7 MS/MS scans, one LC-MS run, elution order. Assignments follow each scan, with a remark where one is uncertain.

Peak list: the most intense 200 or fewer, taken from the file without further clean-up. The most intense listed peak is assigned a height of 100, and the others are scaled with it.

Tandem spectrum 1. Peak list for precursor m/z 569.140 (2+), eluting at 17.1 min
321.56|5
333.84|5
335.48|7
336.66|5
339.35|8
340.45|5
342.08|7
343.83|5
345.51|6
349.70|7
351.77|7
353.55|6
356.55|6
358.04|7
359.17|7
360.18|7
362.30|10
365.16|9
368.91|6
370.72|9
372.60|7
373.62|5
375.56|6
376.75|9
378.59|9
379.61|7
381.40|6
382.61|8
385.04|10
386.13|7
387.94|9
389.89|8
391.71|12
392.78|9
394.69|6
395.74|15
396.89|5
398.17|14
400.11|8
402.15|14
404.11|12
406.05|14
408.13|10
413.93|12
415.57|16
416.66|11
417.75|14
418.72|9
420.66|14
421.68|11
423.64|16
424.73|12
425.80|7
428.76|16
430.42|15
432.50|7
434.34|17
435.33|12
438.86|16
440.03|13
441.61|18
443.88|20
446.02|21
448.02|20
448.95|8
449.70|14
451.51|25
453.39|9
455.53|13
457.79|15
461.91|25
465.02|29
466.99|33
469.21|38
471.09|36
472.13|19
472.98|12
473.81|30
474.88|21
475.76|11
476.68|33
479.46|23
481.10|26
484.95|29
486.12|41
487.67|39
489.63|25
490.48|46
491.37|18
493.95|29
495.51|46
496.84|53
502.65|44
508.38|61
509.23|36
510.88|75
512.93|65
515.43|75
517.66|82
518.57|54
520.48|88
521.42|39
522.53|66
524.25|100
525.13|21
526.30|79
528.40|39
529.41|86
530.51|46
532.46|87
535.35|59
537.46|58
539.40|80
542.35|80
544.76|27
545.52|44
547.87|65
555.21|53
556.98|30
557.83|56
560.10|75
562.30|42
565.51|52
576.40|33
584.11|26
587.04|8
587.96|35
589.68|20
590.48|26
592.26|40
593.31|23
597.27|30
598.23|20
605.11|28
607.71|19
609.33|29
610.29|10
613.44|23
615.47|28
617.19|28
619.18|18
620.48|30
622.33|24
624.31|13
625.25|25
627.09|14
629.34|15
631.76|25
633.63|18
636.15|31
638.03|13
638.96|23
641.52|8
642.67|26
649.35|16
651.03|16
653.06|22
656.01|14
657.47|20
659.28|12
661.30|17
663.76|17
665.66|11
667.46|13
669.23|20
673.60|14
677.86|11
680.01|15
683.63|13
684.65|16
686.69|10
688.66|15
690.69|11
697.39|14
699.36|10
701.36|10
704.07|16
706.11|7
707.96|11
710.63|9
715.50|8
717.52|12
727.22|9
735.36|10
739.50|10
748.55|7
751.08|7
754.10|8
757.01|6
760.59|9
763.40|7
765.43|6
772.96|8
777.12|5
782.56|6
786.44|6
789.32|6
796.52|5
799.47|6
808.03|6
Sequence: not identified
Measured neutral mass: 1136.265 Da

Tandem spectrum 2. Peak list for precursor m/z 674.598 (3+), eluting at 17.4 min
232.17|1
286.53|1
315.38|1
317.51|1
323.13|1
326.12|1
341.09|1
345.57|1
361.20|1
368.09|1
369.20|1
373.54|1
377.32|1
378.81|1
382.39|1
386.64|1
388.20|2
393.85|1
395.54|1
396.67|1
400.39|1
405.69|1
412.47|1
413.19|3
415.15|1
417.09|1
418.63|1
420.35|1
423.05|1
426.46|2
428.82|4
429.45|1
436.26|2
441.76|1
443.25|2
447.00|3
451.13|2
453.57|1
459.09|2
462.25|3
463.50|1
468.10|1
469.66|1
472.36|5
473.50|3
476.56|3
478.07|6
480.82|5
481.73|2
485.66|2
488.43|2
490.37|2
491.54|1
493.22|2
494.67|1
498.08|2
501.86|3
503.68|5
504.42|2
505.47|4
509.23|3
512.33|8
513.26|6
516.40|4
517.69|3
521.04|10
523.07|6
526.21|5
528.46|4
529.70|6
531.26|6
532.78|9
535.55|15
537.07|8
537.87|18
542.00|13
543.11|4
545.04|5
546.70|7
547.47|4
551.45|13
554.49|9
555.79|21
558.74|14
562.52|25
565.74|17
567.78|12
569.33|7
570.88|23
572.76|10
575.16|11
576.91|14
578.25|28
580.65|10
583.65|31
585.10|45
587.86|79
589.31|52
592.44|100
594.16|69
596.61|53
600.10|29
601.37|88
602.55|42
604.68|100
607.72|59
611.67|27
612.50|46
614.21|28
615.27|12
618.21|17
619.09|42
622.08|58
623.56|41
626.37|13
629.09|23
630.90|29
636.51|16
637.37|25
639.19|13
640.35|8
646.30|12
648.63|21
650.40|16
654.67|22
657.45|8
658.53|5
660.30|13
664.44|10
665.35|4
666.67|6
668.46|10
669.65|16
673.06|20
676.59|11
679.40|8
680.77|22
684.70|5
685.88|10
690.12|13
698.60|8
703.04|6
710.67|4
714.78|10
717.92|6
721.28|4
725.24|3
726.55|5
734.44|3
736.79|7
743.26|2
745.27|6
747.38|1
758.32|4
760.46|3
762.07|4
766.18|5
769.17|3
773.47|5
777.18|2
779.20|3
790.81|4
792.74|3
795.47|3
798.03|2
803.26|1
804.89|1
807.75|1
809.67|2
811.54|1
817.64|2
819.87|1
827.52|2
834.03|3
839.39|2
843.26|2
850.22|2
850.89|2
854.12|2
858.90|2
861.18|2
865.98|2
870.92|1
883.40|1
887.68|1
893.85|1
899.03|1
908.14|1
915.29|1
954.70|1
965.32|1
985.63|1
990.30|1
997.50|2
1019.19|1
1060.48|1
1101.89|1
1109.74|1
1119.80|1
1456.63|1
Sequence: unknown
Measured neutral mass: 2020.772 Da

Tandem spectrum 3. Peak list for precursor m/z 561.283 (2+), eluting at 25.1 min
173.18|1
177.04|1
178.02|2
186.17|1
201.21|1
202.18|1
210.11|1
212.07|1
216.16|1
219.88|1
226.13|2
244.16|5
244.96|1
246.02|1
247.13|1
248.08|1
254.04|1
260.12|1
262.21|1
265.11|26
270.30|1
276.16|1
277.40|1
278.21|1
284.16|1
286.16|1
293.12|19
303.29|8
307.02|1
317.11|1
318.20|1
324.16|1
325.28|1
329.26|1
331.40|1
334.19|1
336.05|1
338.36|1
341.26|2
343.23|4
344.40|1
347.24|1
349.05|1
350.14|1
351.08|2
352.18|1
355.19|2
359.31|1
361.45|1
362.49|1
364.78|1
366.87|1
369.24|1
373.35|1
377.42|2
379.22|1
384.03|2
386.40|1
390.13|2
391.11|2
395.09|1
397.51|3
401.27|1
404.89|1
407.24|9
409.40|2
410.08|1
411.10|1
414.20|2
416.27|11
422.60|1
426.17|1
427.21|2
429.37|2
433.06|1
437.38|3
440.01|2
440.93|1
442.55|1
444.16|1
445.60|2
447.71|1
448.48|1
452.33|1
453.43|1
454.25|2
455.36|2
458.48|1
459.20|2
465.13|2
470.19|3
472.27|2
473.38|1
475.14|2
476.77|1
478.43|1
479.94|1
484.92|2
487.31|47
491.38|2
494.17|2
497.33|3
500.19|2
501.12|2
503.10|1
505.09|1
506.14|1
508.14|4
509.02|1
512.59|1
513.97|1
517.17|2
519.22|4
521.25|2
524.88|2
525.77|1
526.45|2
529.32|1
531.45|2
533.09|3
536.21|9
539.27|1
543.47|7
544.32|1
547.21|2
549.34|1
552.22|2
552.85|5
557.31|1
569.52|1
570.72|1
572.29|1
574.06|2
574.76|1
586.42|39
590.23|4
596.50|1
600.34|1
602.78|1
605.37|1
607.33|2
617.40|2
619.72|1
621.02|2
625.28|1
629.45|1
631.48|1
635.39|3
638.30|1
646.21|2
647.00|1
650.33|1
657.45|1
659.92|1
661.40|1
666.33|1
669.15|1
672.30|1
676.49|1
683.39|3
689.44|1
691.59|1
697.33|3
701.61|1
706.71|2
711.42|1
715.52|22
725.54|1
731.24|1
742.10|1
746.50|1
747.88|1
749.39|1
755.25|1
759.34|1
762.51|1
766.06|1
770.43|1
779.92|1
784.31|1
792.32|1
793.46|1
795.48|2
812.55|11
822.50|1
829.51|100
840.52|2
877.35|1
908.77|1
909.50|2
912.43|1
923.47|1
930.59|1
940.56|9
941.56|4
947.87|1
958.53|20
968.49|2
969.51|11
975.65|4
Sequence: no peptide assigned
Measured neutral mass: 1120.551 Da

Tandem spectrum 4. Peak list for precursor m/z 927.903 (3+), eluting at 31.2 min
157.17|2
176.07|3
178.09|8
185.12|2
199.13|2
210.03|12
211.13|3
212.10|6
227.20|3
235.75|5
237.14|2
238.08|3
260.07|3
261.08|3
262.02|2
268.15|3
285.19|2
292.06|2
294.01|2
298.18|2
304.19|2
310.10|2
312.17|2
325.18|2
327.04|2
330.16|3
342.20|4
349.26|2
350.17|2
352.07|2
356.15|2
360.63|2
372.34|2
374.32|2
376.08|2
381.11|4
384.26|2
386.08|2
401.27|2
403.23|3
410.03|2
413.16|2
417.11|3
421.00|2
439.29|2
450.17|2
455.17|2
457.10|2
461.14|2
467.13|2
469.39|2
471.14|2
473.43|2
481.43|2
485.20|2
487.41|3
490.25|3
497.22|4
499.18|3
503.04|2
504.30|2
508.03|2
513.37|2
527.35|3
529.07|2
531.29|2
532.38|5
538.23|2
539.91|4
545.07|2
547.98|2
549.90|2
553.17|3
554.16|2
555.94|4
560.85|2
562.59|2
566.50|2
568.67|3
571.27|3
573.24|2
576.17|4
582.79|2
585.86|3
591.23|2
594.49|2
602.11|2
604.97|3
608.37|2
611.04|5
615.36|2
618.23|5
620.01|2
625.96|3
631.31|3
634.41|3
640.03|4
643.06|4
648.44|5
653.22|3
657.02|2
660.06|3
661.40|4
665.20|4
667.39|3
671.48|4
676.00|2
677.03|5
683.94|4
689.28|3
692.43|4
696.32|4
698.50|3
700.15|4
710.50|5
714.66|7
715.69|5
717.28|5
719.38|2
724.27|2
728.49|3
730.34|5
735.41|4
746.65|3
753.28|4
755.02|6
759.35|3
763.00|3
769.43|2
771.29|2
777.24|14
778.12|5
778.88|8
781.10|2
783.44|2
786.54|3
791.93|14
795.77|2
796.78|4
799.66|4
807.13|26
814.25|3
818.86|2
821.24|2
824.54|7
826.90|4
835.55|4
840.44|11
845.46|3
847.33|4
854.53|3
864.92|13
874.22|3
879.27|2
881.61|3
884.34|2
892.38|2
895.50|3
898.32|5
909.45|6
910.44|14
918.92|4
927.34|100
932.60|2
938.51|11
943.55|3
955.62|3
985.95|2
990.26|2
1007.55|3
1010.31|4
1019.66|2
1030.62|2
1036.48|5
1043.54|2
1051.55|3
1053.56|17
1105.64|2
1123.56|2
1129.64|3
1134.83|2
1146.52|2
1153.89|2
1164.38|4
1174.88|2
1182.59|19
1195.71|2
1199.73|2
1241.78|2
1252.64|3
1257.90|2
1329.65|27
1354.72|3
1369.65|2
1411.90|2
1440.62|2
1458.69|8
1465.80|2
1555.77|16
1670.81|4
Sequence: none found
Measured neutral mass: 2780.687 Da

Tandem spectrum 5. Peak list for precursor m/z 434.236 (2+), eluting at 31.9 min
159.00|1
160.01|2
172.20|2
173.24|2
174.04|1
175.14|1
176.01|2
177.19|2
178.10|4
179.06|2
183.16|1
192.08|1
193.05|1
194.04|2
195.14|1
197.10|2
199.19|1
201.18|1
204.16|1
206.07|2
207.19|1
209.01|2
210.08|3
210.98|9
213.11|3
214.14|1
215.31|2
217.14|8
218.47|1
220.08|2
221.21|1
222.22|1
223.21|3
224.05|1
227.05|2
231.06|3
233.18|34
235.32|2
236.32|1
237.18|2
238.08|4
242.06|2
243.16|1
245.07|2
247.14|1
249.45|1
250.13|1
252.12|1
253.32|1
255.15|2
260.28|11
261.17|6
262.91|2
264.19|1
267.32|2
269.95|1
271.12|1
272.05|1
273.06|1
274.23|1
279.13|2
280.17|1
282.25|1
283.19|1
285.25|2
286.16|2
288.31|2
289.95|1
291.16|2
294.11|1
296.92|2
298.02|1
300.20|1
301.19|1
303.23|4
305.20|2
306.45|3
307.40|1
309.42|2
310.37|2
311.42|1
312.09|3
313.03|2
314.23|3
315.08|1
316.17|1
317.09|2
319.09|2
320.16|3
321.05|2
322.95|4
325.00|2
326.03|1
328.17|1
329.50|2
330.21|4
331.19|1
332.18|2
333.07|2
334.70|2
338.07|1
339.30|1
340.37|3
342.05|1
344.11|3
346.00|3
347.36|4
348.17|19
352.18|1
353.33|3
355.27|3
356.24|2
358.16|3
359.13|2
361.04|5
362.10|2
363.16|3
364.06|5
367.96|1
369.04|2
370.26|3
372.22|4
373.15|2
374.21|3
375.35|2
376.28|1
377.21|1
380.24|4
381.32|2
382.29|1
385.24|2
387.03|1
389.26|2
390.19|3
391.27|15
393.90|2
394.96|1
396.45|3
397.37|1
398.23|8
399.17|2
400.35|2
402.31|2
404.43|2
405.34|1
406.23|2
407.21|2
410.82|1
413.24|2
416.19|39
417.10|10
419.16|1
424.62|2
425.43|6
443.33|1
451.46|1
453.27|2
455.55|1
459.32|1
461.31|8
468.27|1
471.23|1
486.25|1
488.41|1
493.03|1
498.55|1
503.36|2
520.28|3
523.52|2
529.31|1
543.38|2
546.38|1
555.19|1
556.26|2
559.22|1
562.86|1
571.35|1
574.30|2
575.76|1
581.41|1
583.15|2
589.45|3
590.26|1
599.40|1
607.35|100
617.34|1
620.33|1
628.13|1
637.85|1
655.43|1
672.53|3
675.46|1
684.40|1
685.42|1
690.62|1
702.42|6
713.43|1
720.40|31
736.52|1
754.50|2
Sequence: FLSEMLK
Certainty: favoured
Measured neutral mass: 866.457 Da
Marked peaks: y2 at 260.28, y3 at 391.27, y4 at 520.28, y5 at 607.35, y6 at 720.40, b3 at 348.17, y3-17 at 374.21, y6-18 at 702.42, b3-18 at 330.21, a2 at 233.18

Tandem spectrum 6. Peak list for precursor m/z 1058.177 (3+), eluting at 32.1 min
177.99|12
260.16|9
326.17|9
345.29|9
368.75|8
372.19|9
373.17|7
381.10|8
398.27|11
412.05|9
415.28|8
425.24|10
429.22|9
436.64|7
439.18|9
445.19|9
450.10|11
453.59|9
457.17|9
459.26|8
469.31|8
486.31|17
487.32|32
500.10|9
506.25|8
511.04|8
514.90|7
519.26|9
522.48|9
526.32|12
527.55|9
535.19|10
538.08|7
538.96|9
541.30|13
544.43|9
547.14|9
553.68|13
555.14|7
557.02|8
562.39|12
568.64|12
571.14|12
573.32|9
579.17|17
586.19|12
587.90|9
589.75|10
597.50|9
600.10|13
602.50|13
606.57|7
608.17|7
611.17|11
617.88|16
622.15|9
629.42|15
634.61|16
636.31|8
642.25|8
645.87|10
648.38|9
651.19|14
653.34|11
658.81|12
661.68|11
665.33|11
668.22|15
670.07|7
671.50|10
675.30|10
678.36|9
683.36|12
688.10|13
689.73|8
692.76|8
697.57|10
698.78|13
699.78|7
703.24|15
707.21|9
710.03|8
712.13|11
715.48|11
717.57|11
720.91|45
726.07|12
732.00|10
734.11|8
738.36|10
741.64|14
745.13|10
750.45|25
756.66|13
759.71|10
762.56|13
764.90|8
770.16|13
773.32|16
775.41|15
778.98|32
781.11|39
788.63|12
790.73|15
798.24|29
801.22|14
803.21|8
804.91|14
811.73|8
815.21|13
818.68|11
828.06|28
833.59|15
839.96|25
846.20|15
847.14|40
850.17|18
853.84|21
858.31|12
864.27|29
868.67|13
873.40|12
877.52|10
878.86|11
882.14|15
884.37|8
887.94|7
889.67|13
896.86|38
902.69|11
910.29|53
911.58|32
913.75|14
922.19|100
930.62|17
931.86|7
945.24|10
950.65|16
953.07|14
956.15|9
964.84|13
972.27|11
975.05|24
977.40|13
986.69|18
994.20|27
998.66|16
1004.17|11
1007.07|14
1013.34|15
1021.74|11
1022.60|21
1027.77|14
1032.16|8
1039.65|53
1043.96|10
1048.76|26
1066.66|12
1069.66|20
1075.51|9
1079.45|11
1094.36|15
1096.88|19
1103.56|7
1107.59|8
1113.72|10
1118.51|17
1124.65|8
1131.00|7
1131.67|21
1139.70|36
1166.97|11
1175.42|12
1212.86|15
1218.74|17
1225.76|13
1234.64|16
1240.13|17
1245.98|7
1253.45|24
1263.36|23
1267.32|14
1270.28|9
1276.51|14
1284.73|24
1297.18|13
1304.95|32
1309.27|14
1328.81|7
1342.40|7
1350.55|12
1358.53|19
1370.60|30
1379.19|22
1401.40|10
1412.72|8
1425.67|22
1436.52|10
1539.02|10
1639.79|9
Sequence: unassigned
Measured neutral mass: 3171.509 Da

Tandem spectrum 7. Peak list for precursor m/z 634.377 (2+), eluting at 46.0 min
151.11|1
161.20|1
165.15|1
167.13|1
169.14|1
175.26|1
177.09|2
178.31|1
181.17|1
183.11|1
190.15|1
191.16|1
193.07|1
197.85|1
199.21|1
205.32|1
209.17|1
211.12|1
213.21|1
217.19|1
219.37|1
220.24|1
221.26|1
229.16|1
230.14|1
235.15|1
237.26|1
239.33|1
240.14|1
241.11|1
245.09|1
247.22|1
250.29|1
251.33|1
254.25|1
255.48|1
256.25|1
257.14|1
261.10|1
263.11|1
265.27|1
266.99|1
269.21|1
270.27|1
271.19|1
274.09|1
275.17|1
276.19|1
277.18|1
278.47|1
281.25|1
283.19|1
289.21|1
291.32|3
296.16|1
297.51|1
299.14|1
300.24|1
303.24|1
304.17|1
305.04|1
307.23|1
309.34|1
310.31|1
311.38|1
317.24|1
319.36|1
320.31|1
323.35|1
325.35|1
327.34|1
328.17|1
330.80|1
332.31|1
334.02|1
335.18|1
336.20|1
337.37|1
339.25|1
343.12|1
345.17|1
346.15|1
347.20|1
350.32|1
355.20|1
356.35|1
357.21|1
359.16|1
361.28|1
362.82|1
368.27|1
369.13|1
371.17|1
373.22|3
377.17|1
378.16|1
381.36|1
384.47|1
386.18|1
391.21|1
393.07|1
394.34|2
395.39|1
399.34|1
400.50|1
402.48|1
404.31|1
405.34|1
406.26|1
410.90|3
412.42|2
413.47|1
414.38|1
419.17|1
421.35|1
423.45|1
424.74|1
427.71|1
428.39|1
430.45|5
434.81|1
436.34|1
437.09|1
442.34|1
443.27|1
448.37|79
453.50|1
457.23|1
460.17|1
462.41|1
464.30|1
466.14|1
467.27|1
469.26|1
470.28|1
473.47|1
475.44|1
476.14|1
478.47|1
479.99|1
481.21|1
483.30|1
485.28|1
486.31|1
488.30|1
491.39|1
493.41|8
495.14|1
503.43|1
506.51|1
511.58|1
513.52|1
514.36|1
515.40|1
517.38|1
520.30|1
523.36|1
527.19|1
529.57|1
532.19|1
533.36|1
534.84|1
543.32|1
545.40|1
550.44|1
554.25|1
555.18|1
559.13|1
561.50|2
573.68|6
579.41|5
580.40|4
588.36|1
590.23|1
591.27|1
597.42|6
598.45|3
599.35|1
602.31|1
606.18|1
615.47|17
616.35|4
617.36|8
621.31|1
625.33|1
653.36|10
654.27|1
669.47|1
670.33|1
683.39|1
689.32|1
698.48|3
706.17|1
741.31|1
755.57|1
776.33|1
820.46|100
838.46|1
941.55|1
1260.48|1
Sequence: none found
Measured neutral mass: 1266.739 Da

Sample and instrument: Conditions of this sample: run type: fraction series; organism: Candidatus Nanohaloarchaeum antarcticus with Halorubrum lacusprofundi (enrichment co-culture); material: cells (whole cell protein extract); extract: SDS-PAGE gel slice, in-gel trypsin digest; fraction: gel slice above 315 kDa. Peptides were produced with trypsin as the protease. Acquisition instrument: Orbitrap Fusion Lumos. Low-resolution MS/MS; allow 0.5 m/z on fragment masses.